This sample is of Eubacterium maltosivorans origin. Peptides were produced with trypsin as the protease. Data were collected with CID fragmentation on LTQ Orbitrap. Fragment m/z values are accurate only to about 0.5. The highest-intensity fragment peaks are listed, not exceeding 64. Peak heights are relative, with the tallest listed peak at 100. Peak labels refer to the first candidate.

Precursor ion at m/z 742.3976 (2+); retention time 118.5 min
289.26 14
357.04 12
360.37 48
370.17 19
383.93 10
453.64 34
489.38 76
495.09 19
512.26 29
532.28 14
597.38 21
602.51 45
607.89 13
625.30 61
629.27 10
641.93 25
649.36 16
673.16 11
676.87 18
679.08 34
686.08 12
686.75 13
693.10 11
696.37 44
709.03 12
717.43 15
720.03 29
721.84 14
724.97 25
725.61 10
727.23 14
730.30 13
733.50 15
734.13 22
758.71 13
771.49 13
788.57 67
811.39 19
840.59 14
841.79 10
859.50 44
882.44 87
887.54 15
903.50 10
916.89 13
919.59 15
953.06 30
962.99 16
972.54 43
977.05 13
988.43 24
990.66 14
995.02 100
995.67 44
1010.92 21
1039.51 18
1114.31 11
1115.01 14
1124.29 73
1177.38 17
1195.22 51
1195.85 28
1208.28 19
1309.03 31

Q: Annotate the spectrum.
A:
* 289.26 = y2
* 360.37 = y3
* 489.38 = y4
* 602.51 = y5
* 673.16 = y6
* 788.57 = y7
* 859.50 = y8
* 972.54 = y9
* 370.17 = b4
* 512.26 = b6
* 625.30 = b7
* 696.37 = b8
* 811.39 = b9
* 882.44 = b10
* 995.67 = b11
* 1195.85 = b13
* 771.49 = y7-NH3
* 733.50 = prec-H2O²⁺

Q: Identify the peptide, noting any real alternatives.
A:
1. NAALAAIADALEANR	99%

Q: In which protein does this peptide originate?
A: Gamma-glutamyl phosphate reductase (proA, A0A4P9CDB7), residues 24 to 38.

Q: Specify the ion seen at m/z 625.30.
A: The signal at m/z 625.30 is annotated b7: the first 7 residues (NAALAAI), charge 1+.

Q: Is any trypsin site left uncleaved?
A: None were missed.